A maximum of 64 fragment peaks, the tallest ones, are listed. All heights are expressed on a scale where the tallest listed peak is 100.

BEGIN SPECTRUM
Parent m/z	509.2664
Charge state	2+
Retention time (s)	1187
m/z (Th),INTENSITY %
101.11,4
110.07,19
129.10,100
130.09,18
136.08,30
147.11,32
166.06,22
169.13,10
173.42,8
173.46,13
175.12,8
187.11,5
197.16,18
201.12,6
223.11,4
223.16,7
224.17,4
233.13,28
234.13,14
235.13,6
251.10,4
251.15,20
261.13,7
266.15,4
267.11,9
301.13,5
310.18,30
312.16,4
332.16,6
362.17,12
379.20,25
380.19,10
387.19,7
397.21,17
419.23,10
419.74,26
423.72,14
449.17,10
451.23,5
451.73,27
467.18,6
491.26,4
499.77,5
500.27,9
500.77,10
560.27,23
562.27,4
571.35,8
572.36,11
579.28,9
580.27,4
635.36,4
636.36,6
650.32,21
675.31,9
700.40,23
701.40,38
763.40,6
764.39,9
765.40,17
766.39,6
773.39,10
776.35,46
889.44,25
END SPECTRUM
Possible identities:
1) KITDYSYK	0.95
2) KISEYSYK	0.05
The fragments do not clearly separate these candidates.
Chemical formula: C47H72N10O15
Calculated monoisotopic mass: 1016.5179 Da
Matched intensity: 39%
Source protein: arsenite-transporting ATPase (arsA, D5REL5)
Taxon: Fusobacterium nucleatum
Observed mass: 1016.518 Da
Order not shown by the fragments: none
Marked peaks (best match):
129.10,y1-H2O
776.35,y6
147.11,y1
310.18,y2
136.08,imm Y
379.20,y3-H2O
889.44,y7
560.27,y4
130.09,y1-NH3
397.21,y3
675.31,y5
101.11,a1

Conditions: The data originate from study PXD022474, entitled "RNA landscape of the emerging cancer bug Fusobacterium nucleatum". organism=Fusobacterium nucleatum subsp. nucleatum ATCC 23726. The sample: strain: ATCC 23726. Digestion: trypsin. Fragmentation: HCD; instrument: Orbitrap Fusion.